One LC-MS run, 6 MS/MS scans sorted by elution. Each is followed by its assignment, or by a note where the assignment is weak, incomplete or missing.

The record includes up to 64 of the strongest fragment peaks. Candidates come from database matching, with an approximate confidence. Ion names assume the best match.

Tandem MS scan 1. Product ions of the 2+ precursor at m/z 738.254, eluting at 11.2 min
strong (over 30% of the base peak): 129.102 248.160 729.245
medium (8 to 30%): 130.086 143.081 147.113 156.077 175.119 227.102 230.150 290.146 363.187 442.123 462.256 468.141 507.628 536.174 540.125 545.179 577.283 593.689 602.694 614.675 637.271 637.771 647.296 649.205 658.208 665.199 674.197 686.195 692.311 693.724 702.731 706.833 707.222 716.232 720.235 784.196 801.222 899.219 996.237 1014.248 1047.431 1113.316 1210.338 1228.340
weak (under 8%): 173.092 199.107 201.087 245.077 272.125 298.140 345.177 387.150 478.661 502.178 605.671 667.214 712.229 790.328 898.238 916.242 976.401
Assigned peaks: y_1 at 147.113, y_2 at 248.160, y_3 at 363.187, y_4 at 462.256, y_5 at 577.283, y_6 at 692.311, y_9²⁺ at 545.179, y_10²⁺ at 602.694, y_11²⁺ at 667.214, y_12²⁺ at 702.731, b_2 at 143.081, b_3 at 272.125, b_4 at 387.150, b_5 at 502.178, b_7 at 784.196, b_8 at 899.219, b_9 at 1014.248, b_10 at 1113.316, b_11 at 1228.340, y_1-H2O at 129.102, y_1-NH3 at 130.086, y_2-H2O at 230.150, y_3-H2O at 345.177, y_8-H2O²⁺ at 478.661, y_9-H2O²⁺ at 536.174, y_10-H2O²⁺ at 593.689, y_11-H2O²⁺ at 658.208, y_12-H2O²⁺ at 693.724, b_9-H2O at 996.237, b_11-H2O at 1210.338, prec-H2O²⁺ at 729.245, int. AE-CO at 173.092, int. AE at 201.087, int. ED at 245.077
Likeliest peptide: AAEDDEDDDVDTK with a calcium ion in place of two protons (+37.947 Da) (unlocalised) (90%)
Source protein: Prothymosin alpha (PTMA, P06454); Protein positions: 91-103; Protein's organism: Homo sapiens; Measured neutral mass: 1474.493 Da

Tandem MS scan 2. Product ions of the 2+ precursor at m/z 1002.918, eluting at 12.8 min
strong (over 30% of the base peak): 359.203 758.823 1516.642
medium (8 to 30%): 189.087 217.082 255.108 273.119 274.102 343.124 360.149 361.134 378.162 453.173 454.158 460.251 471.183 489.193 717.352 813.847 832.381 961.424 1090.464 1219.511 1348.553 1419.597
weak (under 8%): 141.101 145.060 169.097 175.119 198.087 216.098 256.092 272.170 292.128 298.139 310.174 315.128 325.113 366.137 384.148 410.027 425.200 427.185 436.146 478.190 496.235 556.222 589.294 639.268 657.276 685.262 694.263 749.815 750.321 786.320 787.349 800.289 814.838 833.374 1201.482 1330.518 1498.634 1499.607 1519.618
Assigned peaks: y_1 at 175.119, y_3 at 359.203, y_4 at 460.251, y_5 at 589.294, y_6 at 717.352, y_7 at 832.381, y_8 at 961.424, y_9 at 1090.464, y_10 at 1219.511, y_11 at 1348.553, y_12 at 1419.597, y_13 at 1516.642, y_13²⁺ at 758.823, b_2 at 217.082, b_3 at 274.102, b_4 at 361.134, b_5 at 489.193, b_7 at 657.276, b_8 at 786.320, y_10-H2O at 1201.482, y_13-H2O at 1498.634, y_13-NH3 at 1499.607, y_13-H2O²⁺ at 749.815, y_13-NH3²⁺ at 750.321, y_14-H2O²⁺ at 813.847, b_3-H2O at 256.092, b_4-H2O at 343.124, b_5-H2O at 471.183, b_7-H2O at 639.268, a_2 at 189.087, int. PA-CO at 141.101, int. GS at 145.060, int. PA at 169.097, int. SQ-H2O at 198.087, int. SQ at 216.098, int. GSQ-H2O at 255.108, int. GSQ at 273.119, int. PAE at 298.139, int. PAEE at 427.185, int. PAEEE at 556.222
Likeliest peptide: SEGSQPAEEEEDQETPSR (99%)
Source protein: Apoptotic chromatin condensation inducer in the nucleus (ACIN1, Q9UKV3); Protein positions: 240-257; Protein's organism: Homo sapiens; Measured neutral mass: 2003.821 Da

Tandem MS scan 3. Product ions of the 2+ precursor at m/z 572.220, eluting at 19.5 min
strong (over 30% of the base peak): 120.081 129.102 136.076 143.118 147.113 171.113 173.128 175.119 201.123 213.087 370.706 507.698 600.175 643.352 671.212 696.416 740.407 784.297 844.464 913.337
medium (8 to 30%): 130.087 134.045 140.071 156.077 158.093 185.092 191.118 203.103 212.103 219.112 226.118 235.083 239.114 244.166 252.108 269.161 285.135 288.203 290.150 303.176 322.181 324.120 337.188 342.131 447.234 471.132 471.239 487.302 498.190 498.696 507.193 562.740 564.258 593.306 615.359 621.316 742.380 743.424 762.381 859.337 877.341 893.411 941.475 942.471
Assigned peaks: y_1 at 134.045, y_4 at 471.132, y_5 at 600.175, y_6 at 671.212, y_7 at 784.297, y_8 at 913.337, b_2-H2O at 213.087, b_3-H2O at 342.131, a_2 at 203.103
Likeliest peptide: ETELAEEGED, carrying a sodium ion in place of a proton (+21.982 Da) at an undetermined site (40%)
Measured neutral mass: 1142.425 Da

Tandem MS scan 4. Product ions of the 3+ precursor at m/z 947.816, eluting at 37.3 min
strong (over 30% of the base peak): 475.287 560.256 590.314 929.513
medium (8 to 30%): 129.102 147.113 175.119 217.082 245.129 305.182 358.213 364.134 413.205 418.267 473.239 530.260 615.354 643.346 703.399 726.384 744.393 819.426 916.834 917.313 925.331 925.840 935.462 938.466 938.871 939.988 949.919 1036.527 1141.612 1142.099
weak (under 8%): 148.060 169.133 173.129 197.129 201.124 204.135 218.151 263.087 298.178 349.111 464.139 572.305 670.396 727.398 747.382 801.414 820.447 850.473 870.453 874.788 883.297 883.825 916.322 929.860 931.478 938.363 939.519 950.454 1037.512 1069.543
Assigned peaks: y_1 at 148.060, y_2 at 263.087, y_3 at 364.134, y_5 at 560.256, b_2²⁺ at 129.102, b_10 at 1069.543, b_22²⁺ at 1036.527
Likeliest peptide: KKPSEEEAAVAAGGPPGGPQVNPIPVTDE (90%)
Source protein: Cytochrome b-245 light chain (CYBA, P13498); Protein positions: 165-193; Protein's organism: Homo sapiens; Measured neutral mass: 2840.426 Da

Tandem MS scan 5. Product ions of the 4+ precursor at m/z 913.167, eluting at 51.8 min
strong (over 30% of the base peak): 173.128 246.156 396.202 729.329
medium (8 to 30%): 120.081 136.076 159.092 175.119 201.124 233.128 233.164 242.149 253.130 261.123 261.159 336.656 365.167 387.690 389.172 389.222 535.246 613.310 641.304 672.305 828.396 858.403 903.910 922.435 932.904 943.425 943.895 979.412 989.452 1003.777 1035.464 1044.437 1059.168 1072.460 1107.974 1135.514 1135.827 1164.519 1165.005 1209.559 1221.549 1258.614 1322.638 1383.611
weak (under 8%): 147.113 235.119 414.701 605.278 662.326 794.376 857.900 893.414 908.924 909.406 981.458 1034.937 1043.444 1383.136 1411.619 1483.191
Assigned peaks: y_1 at 175.119, y_2 at 246.156, y_5 at 535.246, y_6 at 672.305, y_6²⁺ at 336.656, y_7 at 729.329, y_7²⁺ at 365.167, y_8 at 828.396, y_8²⁺ at 414.701, y_9 at 943.425, y_10 at 1072.460, y_18²⁺ at 932.904, y_21²⁺ at 1107.974, y_22²⁺ at 1164.519, y_29³⁺ at 1003.777, b_2 at 261.159, b_5 at 641.304, b_9 at 981.458, b_11 at 1209.559, b_11²⁺ at 605.278, b_12 at 1322.638, b_15²⁺ at 857.900, b_16²⁺ at 893.414, b_26²⁺ at 1411.619, b_32³⁺ at 1135.514, a_2 at 233.164, a_5 at 613.310, int. HP at 235.119, Imm-F at 120.081, b_15²⁺ M+1 at 858.403
Likeliest peptide: FLNEHPGGEEVLLEQAGVDASESFEDVGHSSDAR with a sodium ion in place of a proton (+21.982 Da); the site is not settled (40%)
Measured neutral mass: 3648.639 Da

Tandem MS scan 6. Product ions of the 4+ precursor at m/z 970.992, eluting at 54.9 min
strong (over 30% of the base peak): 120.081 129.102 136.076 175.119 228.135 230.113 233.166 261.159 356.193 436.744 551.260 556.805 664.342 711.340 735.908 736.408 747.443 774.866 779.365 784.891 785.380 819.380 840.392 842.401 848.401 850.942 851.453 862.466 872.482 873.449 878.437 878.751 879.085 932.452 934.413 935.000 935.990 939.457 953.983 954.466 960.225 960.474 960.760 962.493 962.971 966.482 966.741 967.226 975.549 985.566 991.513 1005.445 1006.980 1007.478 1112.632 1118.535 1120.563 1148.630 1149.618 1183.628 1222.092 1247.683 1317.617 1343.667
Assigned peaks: y_1 at 175.119, y_7 at 747.443, y_8 at 862.466, y_9 at 975.549, y_10²⁺ at 556.805, y_11 at 1183.628, y_16²⁺ at 850.942, y_18²⁺ at 935.000, y_25²⁺ at 1317.617, y_25³⁺ at 878.751, b_9 at 872.482, b_9²⁺ at 436.744, b_10 at 985.566, b_11 at 1148.630, b_12 at 1247.683, b_15²⁺ at 784.891, b_16²⁺ at 842.401, b_19²⁺ at 1006.980, prec-H2O⁴⁺ at 966.482, prec-NH3⁴⁺ at 966.741, Imm-F at 120.081, Imm-Y at 136.076, y_25³⁺ M+1 at 879.085, b_19²⁺ M+1 at 1007.478
Likeliest peptide: KGSITSVQAIYVPADDLTDPAPATTFAHLDATTVLSR plus a calcium ion in place of two protons (+37.947 Da), site not determined (40%)
Measured neutral mass: 3879.939 Da

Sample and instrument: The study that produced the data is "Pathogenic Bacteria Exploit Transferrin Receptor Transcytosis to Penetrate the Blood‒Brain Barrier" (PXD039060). In terms of species, the sample is from Homo sapiens. Bacteria cross-linked to magnetic beads infected HBMECs (4 h); cells lysed by needle, bacteria-containing vesicles isolated magnetically, boiled in SDS buffer, SDS-PAGE; LC-MS/MS on Q Exactive HF, Proteome Discoverer. Sample conditions: strain: HBMEC (human brain microvascular endothelial cells). Protease: trypsin. Instrument: Q Exactive HF, HCD.